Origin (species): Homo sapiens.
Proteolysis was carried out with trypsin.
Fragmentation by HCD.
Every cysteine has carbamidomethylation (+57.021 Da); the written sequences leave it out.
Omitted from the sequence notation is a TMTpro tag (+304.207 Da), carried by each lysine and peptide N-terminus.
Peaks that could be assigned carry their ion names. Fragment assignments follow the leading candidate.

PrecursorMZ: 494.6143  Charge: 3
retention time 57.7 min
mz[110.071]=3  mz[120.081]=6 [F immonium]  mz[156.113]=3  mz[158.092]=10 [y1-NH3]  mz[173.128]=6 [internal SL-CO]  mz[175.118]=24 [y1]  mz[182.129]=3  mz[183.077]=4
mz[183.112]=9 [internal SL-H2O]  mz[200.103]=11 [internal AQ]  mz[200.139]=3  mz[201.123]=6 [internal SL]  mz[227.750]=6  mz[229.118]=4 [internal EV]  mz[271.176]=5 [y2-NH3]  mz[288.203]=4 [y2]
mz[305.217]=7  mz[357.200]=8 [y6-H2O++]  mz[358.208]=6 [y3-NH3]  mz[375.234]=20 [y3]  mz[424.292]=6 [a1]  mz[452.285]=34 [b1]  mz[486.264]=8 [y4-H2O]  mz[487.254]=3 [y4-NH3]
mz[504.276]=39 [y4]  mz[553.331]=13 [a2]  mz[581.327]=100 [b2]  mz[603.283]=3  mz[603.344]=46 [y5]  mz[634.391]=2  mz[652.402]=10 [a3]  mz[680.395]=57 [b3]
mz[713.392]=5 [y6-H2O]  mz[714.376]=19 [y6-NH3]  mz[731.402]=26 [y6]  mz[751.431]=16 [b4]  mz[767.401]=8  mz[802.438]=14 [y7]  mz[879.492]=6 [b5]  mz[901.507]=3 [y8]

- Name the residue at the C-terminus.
  Arginine [R].

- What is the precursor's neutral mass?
  1480.821 Da [(m/z − 1.00728) × 3].

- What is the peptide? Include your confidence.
  FEVAQVESLR - 99%

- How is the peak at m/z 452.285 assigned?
  Identity of m/z 452.285: b1 - the first residue (F), charge 1+.

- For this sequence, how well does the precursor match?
  Taking 494.6143 as the calculated m/z, the error equals 0.0 ppm.